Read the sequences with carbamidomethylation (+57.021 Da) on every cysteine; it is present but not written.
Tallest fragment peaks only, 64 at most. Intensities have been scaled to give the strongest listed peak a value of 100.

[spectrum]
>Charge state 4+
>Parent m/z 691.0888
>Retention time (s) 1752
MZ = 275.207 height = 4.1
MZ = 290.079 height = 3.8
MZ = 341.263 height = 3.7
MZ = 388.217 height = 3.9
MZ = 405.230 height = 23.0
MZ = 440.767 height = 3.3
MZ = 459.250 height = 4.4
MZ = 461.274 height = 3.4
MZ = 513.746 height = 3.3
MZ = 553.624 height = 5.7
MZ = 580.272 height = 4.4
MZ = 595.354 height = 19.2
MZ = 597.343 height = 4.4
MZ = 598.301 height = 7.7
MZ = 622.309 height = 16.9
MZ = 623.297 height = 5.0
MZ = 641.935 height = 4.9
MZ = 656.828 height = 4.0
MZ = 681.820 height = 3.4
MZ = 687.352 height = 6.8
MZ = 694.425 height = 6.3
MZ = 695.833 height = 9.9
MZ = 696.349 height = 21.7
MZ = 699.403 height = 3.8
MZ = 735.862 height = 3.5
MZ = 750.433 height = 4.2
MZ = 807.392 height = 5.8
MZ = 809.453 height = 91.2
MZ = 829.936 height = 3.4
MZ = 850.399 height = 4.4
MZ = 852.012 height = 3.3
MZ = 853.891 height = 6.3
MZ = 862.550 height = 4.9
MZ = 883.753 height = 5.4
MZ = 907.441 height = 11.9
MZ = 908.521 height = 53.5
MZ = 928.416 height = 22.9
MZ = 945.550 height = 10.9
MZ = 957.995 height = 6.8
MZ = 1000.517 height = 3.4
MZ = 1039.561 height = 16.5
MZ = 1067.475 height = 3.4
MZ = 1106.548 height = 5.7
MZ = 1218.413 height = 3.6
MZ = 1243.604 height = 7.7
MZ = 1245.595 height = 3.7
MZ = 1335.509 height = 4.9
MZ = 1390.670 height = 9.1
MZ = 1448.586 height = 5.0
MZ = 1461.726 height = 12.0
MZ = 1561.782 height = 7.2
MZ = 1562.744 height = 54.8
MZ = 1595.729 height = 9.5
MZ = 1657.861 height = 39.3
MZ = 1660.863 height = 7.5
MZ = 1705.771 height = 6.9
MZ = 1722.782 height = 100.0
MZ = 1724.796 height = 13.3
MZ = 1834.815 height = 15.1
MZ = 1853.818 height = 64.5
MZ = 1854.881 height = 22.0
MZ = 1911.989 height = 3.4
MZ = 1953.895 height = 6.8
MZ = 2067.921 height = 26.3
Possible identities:
1. LVRPEVDVMCTAFHDN[Ammonia-loss]EETFLKK (medium, 65%)
Precursor neutral mass: 2760.326 Da
Assigned peaks: 275.21 y2 | 341.26 a3 | 405.23 b7 2+ | 595.35 b5 | 622.31 y10 2+ | 623.30 b16 3+ | 694.43 b6 | 695.83 y11 2+ | 809.45 b7 | 850.40 y21 3+ | 908.52 b8 | 1039.56 b9 | 1106.55 y9 | 1243.60 y10 | 1390.67 y11 | 1461.73 y12 | 1562.74 y13 | 1705.77 y14-NH3 | 1722.78 y14 | 1853.82 y15 | 2067.92 y17

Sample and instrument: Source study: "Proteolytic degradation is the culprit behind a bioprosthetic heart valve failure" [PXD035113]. Sampled organism(s): Homo sapiens. Digestion protease: trypsin. The experiment used maXis as its mass spectrometer.